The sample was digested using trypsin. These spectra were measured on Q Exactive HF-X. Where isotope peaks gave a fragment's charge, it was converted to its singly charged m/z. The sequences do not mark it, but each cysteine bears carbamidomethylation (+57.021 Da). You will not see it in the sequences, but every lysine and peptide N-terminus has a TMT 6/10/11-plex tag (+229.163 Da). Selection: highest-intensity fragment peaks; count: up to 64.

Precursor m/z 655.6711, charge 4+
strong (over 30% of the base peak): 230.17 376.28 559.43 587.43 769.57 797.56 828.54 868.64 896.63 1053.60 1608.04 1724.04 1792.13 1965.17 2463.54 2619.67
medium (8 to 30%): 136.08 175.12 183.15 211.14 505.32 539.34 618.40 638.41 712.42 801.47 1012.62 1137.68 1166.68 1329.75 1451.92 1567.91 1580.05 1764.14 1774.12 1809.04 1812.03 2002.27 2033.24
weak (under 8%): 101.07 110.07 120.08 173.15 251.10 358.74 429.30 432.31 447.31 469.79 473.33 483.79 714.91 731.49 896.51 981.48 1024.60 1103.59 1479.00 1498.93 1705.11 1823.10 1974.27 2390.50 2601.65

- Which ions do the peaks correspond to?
  101.07 (imm Q); 183.15 (int(PI-CO)); 211.14 (int(PI)); 230.17 (tag ion); 376.28 (y1); 505.32 (y2); 559.43 (a1); 587.43 (b1); 618.40 (y3); 712.42 (int(PQKE)); 731.49 (y4); 769.57 (a3); 797.56 (b3); 828.54 (y5); 868.64 (a4); 896.51 (int(PQKEPS)); 896.63 (b4); 1012.62 (y7); 1479.00 (b7); 1498.93 (y9); 1580.05 (a8); 1608.04 (b8); 1705.11 (b9); 1724.04 (y11); 1764.14 (a10); 1774.12 (b10-H2O); 1792.13 (b10); 1823.10 (y12); 1974.27 (a12); 2002.27 (b12); 2033.24 (y14); 2619.67 (prec)

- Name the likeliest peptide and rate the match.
  KPIVPQKEPSPLLEK [0.99]

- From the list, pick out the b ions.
  b1, b3, b4, b7, b8, b9, b10 and b12.

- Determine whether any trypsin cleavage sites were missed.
  Total missed: 1 (after K7).